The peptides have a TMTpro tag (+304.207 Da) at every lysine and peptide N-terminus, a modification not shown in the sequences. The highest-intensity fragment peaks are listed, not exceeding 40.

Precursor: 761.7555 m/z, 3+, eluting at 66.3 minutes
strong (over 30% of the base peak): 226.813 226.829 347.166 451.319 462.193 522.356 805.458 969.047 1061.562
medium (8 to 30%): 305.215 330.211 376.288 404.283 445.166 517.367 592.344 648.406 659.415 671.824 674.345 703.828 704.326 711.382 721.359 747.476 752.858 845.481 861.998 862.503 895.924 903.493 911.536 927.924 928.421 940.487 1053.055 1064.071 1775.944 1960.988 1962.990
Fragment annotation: {"y3": 347.166, "y4": 462.193, "y6": 674.345, "y10++": 711.382, "y14++": 940.487, "b1": 404.283, "b2": 517.367, "b3": 648.406, "b4": 747.476, "b5": 862.503, "b9++": 805.458, "b10++": 861.998, "b11++": 911.536, "b12++": 969.047, "y4-NH3": 445.166, "a1": 376.288, "cleaved tag": 305.215}
Plausible peptides:
#1 VIMVDEKGEIVN[Deamidated]GDR | very high, 99%
Mods: deamidation on N12 | Precursor mass error: +0.4 ppm | Backbone bonds with an ion: 9 of 14 | Measured neutral mass: 2282.245 Da | Order taken from the database: E6-E9, G13-R15

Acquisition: The digestion used trypsin. Measured on Orbitrap Fusion Lumos.